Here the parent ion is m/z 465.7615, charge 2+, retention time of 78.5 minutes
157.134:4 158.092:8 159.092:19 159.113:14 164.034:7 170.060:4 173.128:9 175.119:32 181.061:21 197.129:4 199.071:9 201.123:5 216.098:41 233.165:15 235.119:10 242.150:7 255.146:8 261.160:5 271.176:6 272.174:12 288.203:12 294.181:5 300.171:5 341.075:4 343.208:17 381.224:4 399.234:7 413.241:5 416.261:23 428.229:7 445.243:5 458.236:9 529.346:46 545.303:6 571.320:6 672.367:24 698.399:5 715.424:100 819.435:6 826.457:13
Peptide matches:
1. SQWLQIR (0.99)
Mods: none
Precursor error: +0.2 ppm
Matched intensity: 64%
Bonds covered: 5 of 6
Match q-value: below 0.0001
From protein: Branched-chain amino acid ABC transporter, periplasmic branched-chain amino acid binding protein, putative (SPO3291, Q5LNC1)
Location: 208-214
Taxon: Ruegeria pomeroyi
Precursor neutral mass: 929.508 Da
Peak assignments: 715.42 = y_5 | 529.35 = y_4 | 216.10 = b_2 | 175.12 = y_1 | 416.26 = y_3 | 159.09 = imm(W) | 826.46 = y_6-NH3 | 288.20 = y_2 | 272.17 = int. WL-CO | 199.07 = b_2-NH3 | 158.09 = y_1-NH3 | 242.15 = int. LQ | 399.23 = y_3-NH3 | 428.23 = int. QWL | 271.18 = y_2-NH3 | 698.40 = y_5-NH3 | 300.17 = int. WL

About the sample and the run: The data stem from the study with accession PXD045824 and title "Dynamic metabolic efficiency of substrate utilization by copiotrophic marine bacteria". Organisms in this study: Alteromonas macleodii and Ruegeria pomeroyi DSS-3. Conditions of this sample: strain: DSS-3; material: cells; medium: glucose + acetate. Proteolysis: trypsin. Instrument of acquisition: Orbitrap Fusion.